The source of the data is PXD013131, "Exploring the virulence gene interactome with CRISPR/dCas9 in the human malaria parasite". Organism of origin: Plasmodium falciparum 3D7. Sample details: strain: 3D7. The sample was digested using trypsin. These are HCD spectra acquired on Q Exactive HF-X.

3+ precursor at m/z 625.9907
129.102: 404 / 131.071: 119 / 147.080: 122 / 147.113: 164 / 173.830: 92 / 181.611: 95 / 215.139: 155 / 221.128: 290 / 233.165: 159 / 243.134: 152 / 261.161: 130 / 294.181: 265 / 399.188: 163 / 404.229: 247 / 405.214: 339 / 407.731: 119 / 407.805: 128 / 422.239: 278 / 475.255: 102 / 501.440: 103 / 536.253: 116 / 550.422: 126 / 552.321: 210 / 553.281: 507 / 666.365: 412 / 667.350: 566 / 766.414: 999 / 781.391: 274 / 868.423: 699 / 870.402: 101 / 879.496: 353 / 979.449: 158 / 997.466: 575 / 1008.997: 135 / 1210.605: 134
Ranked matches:
1) KYFLDVLESDLMQFK, high
Mods: none | Molecular formula: C88H134N18O25S | Theoretical neutral mass: 1874.9488 Da | Protein: Merozoite surface protein 1 (MSP1, Q8I0U8) | Position in protein: 1385-1399 | Taxon: Plasmodium falciparum
Peak identities:
129.102: 404 = y1-H2O / 131.071: 119 = none / 147.080: 122 = none / 147.113: 164 = y1 / 173.830: 92 = none / 181.611: 95 = none / 215.139: 155 = int. LE-CO / 221.128: 290 = none / 233.165: 159 = int. FL-CO / 243.134: 152 = int. LE / 261.161: 130 = int. FL / 294.181: 265 = y2 / 399.188: 163 = none / 404.229: 247 = y3-H2O / 405.214: 339 = y3-NH3 / 407.731: 119 = none / 407.805: 128 = none / 422.239: 278 = y3 / 475.255: 102 = int. FLDV / 501.440: 103 = none / 536.253: 116 = y4-NH3 / 550.422: 126 = none / 552.321: 210 = b4 / 553.281: 507 = y4 / 666.365: 412 = y5 / 667.350: 566 = b5 / 766.414: 999 = b6 / 781.391: 274 = y6 / 868.423: 699 = y7 / 870.402: 101 = none / 879.496: 353 = b7 / 979.449: 158 = y8-H2O / 997.466: 575 = y8 / 1008.997: 135 = none / 1210.605: 134 = b10